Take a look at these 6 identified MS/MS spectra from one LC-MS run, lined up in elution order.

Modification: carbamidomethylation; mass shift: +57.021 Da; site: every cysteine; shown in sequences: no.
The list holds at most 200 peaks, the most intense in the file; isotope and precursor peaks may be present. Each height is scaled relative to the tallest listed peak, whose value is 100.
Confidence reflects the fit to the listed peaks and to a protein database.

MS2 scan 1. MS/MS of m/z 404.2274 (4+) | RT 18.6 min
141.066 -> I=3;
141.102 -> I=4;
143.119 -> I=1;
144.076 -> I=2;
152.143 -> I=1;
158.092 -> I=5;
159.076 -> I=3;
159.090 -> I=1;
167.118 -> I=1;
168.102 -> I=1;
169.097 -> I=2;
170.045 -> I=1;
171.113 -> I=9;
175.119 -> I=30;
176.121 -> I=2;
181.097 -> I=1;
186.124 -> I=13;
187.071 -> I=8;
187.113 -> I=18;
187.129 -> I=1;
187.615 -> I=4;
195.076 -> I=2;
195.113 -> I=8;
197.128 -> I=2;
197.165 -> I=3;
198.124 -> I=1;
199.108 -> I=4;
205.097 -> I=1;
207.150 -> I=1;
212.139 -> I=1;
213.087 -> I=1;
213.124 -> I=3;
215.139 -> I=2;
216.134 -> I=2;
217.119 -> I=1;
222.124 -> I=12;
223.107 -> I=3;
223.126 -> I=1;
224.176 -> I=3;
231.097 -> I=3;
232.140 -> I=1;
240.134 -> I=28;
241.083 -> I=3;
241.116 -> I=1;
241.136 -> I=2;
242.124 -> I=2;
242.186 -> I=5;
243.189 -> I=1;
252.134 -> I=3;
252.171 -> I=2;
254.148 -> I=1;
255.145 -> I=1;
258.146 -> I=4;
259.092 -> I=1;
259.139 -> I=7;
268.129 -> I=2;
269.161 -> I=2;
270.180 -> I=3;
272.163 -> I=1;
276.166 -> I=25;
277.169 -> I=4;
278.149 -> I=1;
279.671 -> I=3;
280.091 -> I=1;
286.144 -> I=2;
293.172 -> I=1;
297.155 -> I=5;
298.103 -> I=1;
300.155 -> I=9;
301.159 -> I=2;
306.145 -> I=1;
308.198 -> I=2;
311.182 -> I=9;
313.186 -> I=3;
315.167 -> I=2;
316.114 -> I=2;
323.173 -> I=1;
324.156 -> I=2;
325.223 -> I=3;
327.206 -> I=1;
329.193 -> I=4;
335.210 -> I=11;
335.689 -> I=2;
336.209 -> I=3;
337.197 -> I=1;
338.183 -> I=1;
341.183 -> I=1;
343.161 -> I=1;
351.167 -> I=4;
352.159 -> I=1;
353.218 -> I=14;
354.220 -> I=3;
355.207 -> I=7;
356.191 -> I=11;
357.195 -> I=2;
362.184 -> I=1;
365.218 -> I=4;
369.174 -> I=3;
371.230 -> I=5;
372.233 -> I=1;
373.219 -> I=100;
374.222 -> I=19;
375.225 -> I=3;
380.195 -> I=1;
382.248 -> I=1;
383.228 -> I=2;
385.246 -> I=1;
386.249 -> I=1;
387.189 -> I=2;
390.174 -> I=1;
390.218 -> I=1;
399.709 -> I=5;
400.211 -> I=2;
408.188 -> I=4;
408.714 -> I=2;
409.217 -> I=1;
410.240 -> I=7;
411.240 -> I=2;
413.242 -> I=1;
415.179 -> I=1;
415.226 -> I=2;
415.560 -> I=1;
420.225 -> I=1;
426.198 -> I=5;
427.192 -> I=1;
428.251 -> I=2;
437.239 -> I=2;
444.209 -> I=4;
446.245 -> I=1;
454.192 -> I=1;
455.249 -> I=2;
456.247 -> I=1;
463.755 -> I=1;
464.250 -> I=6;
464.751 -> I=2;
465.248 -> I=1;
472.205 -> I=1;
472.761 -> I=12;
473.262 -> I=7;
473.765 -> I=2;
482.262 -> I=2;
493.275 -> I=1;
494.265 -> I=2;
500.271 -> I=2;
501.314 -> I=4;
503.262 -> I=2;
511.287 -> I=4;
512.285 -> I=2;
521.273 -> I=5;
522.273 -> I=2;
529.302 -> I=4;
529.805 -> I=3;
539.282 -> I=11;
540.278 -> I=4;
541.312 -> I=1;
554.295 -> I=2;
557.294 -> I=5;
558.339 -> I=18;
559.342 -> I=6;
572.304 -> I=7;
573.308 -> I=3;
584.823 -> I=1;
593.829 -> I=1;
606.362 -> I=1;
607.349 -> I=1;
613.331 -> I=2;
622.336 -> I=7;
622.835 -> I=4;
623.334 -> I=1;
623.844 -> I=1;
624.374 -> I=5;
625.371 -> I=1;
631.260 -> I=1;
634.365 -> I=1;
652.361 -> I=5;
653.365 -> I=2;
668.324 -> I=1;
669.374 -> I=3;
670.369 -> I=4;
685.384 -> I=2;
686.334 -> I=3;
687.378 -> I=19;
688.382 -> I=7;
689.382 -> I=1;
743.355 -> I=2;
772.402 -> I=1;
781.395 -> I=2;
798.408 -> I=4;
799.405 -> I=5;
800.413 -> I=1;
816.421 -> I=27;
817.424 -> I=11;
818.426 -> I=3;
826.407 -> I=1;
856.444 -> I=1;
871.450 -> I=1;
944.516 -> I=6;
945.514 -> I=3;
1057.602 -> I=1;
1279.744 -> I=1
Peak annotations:
175.119	y1 +R
276.166	y2 +T
373.219	y3 +P
187.113	y3²⁺
501.314	y4 +K
558.339	y5 +G
279.671	y5²⁺
687.378	y6 +E
816.421	y7 +E
408.714	y7²⁺
944.516	y8 +K
472.761	y8²⁺
1057.602	y9 +I
529.302	y9²⁺
593.829	y10²⁺ +E
622.336	y11²⁺ +G
415.226	y11³⁺
258.146	b2 +EK
371.230	b3 +L
428.251	b4 +G
557.294	b5 +E
335.689	b6²⁺ +I
158.092	y1-NH3
259.139	y2-NH3
355.207	y3-H2O
356.191	y3-NH3
541.312	y5-NH3
669.374	y6-H2O
798.408	y7-H2O
399.709	y7-H2O²⁺
463.755	y8-H2O²⁺
464.250	y8-NH3²⁺
584.823	y10-H2O²⁺
613.331	y11-H2O²⁺
240.134	b2-H2O
241.116	b2-NH3
353.218	b3-H2O
410.240	b4-H2O
539.282	b5-H2O
652.361	b6-H2O
143.119	int LG-CO
159.076	int GE-CO
171.113	int LG
181.097	int PT-H2O
186.124	int GK
187.071	int GE
199.108	int PT
231.097	int EE-CO
241.083	int EE-H2O
242.186	int KL
259.092	int EE
297.155	int EGK-H2O
298.103	int EEG-H2O
300.155	int LGE
315.167	int EGK
316.114	int EEG
369.174	int KEE-H2O
387.189	int KEE
413.242	int LGEI
444.209	int KEEG
500.271	int EIKE
176.121	y1+i
187.129	int GK+i
187.615	y3²⁺+i
241.136	b2-H2O+i
243.189	int KL+i
277.169	y2+i
301.159	int LGE+i
354.220	b3-H2O+i
357.195	y3-NH3+i
372.233	b3+i
374.222	y3+i
375.225	y3+2i
400.211	y7-H2O²⁺+i
409.217	y7²⁺+i
411.240	b4-H2O+i
415.560	y11³⁺+i
464.751	y8-NH3²⁺+i
465.248	y8-NH3²⁺+2i
473.262	y8²⁺+i
473.765	y8²⁺+2i
529.805	y9²⁺+i
559.342	y5+i
622.835	y11²⁺+i
623.334	y11²⁺+2i
653.365	b6-H2O+i
688.382	y6+i
689.382	y6+2i
817.424	y7+i
818.426	y7+2i
945.514	y8+i
Sequence: EKLGEIKEEGKPTR (very high, 99%)
Intensity explained: 71%

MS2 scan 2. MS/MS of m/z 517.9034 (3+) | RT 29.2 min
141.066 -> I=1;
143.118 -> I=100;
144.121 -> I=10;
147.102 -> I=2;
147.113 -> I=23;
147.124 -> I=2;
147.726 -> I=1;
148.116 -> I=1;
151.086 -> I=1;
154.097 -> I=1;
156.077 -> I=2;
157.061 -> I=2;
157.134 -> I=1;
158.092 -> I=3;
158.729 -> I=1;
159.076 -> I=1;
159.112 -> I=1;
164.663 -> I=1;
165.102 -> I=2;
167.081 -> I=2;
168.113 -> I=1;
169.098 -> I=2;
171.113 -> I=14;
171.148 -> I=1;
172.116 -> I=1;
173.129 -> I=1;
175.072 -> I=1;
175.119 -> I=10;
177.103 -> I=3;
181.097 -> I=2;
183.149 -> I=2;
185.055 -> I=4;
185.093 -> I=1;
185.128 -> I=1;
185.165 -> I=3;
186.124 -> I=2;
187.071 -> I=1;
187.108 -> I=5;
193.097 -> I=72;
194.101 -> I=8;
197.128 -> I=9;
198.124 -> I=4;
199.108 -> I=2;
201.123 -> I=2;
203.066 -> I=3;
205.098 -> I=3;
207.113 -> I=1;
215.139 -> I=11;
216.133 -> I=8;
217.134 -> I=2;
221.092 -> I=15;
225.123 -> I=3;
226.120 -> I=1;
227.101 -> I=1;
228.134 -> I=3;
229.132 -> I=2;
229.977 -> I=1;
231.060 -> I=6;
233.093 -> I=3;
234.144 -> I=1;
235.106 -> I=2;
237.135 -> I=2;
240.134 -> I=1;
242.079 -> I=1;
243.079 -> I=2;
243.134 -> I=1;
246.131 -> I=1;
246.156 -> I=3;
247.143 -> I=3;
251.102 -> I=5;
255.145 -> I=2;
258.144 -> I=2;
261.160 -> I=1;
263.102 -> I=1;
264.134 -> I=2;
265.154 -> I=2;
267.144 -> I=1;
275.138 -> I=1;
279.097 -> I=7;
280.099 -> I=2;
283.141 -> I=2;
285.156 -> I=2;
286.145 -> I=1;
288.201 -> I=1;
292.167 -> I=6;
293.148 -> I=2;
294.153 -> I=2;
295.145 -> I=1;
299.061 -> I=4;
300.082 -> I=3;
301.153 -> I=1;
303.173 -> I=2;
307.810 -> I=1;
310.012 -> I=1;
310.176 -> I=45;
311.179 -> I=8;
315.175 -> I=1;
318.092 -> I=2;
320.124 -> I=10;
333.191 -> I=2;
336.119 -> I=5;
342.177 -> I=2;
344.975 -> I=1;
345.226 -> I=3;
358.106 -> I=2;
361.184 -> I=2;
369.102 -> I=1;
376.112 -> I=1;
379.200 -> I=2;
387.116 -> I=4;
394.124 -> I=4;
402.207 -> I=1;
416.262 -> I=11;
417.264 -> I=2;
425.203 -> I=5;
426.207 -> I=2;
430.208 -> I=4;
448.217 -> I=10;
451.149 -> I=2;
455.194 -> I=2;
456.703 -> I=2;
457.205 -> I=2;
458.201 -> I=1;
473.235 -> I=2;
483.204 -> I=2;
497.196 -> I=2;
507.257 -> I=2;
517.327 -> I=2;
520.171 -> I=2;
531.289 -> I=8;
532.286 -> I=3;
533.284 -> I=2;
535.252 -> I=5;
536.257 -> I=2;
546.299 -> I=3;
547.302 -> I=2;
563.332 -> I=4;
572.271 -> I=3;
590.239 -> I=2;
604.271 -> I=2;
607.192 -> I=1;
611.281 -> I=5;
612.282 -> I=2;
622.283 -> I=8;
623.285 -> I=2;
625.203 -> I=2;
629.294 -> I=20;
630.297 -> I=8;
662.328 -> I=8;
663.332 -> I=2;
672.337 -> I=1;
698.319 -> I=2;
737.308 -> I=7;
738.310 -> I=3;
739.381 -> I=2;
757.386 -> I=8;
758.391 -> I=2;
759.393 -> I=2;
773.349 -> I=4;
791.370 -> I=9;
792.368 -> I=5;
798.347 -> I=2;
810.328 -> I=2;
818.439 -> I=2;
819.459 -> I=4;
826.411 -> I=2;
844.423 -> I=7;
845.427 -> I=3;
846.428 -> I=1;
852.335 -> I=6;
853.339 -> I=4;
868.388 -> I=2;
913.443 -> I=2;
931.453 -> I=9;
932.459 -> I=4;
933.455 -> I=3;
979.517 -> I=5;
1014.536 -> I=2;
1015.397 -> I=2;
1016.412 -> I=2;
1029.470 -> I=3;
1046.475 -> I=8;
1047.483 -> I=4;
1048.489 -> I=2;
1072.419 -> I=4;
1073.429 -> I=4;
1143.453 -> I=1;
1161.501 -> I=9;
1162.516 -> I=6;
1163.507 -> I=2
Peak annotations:
147.113	y1 +K
310.176	y2 +Y
425.203	y3 +D
572.271	y4 +F
629.294	y5 +G
757.386	y6 +K
379.200	y6²⁺
844.423	y7 +S
931.453	y8 +S
1046.475	y9 +D
1161.501	y10 +D
171.113	b2 +GI
228.134	b3 +G
292.167	y2-H2O
293.148	y2-NH3
611.281	y5-H2O
739.381	y6-H2O
826.411	y7-H2O
913.443	y8-H2O
143.118	a2
157.061	int SS-H2O
175.072	int SS
177.103	int GF-CO
185.055	int DS-H2O
186.124	int KG
193.097	int GY-CO
198.124	int SK-H2O
203.066	int DS
205.098	int GF
216.133	int SK
221.092	int GY
231.060	int DD
235.106	int FD-CO
251.102	int YD-CO
263.102	int FD
279.097	int YD
300.082	int DDS-H2O
318.092	int DDS
320.124	int GFD
333.191	int KGF
336.119	int GYD
394.124	int YDD
448.217	int KGFD
451.149	int GYDD
144.121	a2+i
148.116	y1+i
172.116	b2+i
194.101	int GY-CO+i
217.134	int SK+i
280.099	int YD+i
311.179	y2+i
426.207	y3+i
612.282	y5-H2O+i
630.297	y5+i
758.391	y6+i
759.393	y6+2i
845.427	y7+i
846.428	y7+2i
932.459	y8+i
933.455	y8+2i
1047.483	y9+i
1048.489	y9+2i
Sequence: GIGYDDSSKGFDYK (very high, 99%)
Intensity explained: 61%

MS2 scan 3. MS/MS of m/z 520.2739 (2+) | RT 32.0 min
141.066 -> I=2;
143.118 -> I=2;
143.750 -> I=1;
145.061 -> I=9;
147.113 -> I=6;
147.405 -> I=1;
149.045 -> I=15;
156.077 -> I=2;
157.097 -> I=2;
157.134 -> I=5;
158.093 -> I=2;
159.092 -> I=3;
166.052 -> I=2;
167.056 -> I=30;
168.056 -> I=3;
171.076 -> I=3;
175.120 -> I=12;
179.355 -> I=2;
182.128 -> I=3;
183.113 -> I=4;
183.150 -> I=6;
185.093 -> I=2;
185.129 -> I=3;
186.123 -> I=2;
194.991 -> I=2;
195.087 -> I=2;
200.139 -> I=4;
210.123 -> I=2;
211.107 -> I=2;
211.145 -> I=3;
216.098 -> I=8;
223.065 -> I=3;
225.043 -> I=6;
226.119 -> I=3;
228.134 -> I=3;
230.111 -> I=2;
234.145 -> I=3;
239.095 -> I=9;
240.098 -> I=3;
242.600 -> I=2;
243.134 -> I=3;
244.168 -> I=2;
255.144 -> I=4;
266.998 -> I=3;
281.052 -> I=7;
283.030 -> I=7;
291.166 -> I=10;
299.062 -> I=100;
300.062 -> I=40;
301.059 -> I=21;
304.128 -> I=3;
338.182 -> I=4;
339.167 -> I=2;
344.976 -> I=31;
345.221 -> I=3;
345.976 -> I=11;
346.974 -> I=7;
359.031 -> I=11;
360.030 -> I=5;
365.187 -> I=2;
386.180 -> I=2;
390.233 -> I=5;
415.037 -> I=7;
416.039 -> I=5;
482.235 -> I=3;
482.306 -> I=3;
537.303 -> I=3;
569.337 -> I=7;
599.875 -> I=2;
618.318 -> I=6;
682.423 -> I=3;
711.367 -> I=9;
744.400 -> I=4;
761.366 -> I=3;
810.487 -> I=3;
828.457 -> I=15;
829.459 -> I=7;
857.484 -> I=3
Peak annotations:
147.113	y1 +K
234.145	y2 +S
291.166	y3 +G
390.233	y4 +V
537.303	y5 +F
711.367	y7 +SS
145.061	b2 +SG
216.098	b3 +A
Sequence: SGALSSFVGSK (high, 90%)
Intensity explained: 10%

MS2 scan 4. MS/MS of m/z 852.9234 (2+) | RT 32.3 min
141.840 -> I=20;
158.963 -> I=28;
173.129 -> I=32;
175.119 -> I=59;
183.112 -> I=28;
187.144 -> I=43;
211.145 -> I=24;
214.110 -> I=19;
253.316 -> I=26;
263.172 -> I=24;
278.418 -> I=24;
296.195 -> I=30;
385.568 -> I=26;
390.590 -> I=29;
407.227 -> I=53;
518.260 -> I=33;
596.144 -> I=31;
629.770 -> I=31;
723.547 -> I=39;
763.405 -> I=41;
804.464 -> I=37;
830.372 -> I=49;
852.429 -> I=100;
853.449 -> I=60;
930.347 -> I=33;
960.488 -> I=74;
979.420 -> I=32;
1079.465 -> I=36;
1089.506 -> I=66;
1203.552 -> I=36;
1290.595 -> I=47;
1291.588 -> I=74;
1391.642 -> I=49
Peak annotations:
175.119	y1 +R
518.260	y4 +EVD
960.488	y8
1089.506	y9 +E
1203.552	y10 +N
1290.595	y11 +S
1391.642	y12 +T
183.112	b2-H2O
296.195	b3-H2O
173.129	a2
1291.588	y11+i
Sequence: VTLTSNENTNIEVDR (very high, 99%)
Intensity explained: 40%

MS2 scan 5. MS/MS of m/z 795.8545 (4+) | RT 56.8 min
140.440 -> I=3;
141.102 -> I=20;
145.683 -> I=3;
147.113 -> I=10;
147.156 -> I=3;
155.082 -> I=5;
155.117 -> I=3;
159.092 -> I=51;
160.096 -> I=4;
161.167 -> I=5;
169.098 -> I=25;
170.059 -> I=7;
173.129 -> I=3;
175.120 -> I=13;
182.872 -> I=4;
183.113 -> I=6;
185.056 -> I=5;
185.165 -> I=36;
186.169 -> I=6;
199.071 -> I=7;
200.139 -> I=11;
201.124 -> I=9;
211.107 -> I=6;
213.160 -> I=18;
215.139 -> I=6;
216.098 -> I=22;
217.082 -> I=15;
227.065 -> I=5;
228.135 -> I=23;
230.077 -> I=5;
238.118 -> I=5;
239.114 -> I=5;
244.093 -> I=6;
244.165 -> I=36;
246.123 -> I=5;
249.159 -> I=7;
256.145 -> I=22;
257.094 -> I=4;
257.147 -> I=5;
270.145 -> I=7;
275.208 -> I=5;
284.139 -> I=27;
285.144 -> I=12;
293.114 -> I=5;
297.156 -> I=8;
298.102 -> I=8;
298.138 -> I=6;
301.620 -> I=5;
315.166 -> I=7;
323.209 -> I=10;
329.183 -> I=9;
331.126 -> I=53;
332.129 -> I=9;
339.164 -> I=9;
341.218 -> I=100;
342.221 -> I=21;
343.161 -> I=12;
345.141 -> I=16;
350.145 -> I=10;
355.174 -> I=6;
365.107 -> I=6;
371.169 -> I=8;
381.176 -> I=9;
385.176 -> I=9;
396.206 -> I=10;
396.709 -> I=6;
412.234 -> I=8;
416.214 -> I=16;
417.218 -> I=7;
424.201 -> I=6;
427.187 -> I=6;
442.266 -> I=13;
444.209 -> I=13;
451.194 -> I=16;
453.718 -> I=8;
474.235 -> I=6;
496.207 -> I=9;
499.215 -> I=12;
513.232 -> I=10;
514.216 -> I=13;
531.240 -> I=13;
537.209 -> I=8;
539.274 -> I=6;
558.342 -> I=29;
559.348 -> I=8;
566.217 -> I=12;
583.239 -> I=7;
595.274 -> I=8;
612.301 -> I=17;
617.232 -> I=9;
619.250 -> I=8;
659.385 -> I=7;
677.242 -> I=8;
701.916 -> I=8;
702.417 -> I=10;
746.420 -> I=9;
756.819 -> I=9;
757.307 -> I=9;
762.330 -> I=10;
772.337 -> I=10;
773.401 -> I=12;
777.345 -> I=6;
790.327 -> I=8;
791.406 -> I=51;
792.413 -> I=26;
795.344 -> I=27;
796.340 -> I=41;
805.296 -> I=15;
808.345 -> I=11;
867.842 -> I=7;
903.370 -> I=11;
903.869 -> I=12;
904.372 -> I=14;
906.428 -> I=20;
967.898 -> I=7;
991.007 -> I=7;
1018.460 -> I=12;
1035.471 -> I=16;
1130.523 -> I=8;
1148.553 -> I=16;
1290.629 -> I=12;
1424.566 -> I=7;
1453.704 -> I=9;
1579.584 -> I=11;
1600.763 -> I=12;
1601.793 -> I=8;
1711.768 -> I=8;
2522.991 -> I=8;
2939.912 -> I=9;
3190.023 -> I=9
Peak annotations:
147.113	y1 +K
244.165	y2 +P
341.218	y3 +P
442.266	y4 +T
791.406	y7 +PDH
396.206	y7²⁺
906.428	y8 +D
453.718	y8²⁺
1035.471	y9 +E
1148.553	y10 +L
169.098	b2 +AP
355.174	b3 +W
757.307	b13²⁺
903.370	b15²⁺ +YE
323.209	y3-H2O
339.164	y6-NH3²⁺
773.401	y7-H2O
1018.460	y9-NH3
424.201	b4-H2O
141.102	a2
228.135	int AGV
343.161	int DNL
350.145	int PDH
371.169	int PWS
451.194	int PDHT
159.092	imm(W)
160.096	imm(W)+i
342.221	y3+i
396.709	y7²⁺+i
792.413	y7+i
903.869	b15²⁺+i
904.372	b15²⁺+2i
Sequence: APWSMDDNLVHCSYEAGVLEDPDHTPPK (high, 90%)
Intensity explained: 38%

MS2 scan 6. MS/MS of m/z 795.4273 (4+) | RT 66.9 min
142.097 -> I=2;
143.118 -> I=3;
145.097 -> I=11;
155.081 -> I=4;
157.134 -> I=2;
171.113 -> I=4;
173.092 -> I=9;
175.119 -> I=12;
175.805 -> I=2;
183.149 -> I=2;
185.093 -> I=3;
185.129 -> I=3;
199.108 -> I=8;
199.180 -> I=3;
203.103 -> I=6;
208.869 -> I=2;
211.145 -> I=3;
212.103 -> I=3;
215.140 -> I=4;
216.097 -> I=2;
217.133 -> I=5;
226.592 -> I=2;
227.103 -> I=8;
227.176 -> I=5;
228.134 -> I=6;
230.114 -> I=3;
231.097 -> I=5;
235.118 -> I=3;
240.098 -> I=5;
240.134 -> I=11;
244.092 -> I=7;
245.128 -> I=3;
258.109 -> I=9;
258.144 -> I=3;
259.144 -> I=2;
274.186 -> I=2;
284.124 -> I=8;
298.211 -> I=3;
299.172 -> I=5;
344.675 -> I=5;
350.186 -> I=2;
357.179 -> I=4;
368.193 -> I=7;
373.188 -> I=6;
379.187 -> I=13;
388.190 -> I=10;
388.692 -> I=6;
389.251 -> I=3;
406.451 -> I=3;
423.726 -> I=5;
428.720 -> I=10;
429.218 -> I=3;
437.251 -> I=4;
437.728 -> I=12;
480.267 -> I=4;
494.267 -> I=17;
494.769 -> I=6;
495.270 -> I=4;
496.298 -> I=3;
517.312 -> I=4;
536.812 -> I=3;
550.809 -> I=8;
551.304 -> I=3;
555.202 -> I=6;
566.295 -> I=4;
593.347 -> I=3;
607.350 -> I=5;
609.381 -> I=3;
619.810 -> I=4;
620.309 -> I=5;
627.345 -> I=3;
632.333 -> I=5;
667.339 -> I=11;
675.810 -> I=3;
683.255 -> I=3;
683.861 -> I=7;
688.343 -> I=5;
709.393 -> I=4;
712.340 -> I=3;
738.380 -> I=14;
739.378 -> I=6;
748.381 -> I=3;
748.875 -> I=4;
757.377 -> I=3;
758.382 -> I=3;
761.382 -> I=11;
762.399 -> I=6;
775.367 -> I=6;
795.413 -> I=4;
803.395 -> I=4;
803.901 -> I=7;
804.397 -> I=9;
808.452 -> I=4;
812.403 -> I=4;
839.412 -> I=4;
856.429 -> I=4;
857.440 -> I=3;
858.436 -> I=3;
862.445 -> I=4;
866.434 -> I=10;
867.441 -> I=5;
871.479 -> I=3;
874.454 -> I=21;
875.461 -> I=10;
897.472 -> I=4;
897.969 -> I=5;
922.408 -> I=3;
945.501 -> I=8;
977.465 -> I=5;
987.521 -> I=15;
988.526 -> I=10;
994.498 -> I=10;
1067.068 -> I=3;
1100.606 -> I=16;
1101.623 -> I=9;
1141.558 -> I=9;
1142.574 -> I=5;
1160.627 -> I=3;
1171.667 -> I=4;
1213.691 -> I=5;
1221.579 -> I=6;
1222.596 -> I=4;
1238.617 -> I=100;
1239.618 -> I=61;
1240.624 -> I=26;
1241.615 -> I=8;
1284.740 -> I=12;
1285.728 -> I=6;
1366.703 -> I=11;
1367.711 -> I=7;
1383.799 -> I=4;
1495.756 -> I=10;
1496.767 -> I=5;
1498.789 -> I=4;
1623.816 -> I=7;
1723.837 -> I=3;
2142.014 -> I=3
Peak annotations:
175.119	y1 +R
274.186	y2 +V
437.251	y3 +Y
566.295	y4 +E
667.339	y5 +T
738.380	y6 +A
866.434	y7 +Q
994.498	y8 +Q
1141.558	y9 +F
1238.617	y10 +P
619.810	y10²⁺
1366.703	y11 +K
683.861	y11²⁺
1495.756	y12 +E
748.381	y12²⁺
1623.816	y13 +Q
812.403	y13²⁺
897.472	y15²⁺ +AV
173.092	b2 +AT
977.465	y8-NH3
1221.579	y10-NH3
803.395	y13-H2O²⁺
803.901	y13-NH3²⁺
945.501	y16-NH3²⁺
155.081	b2-H2O
145.097	a2
228.134	int GLG
284.124	int PEG
298.211	int LLA
299.172	int AVQ
357.179	int VQE
373.188	int PFQ
620.309	y10²⁺+i
739.378	y6+i
804.397	y13-NH3²⁺+i
867.441	y7+i
897.969	y15²⁺+i
1239.618	y10+i
1240.624	y10+2i
1367.711	y11+i
1496.767	y12+i
Sequence: ATPEGLGPHSVLLLAVQEKPFQQATEYVR (very high, 99%)
Intensity explained: 47%

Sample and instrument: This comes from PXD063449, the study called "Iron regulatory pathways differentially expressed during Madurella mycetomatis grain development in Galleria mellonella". Sample source (organism): Madurella mycetomatis. Mycelia grown 7 days in iron-deplete medium, ground in liquid nitrogen, SDS lysis, FASP tryptic digest; 250 ng peptides on Dionex RSLCnano with Q Exactive, 2 h 13 min gradient, Top15 DDA; Proteome Discoverer search. Recorded for this sample: strain: MM55; material: mycelia; treatment: iron limitation; time: 7 days; medium: iron-deplete yeast nitrogen base with glucose and glutamine, pH 6.5; extract: SDS lysate, FASP tryptic digest. Protease for the digest: trypsin. How were the spectra acquired? On Q Exactive, using HCD.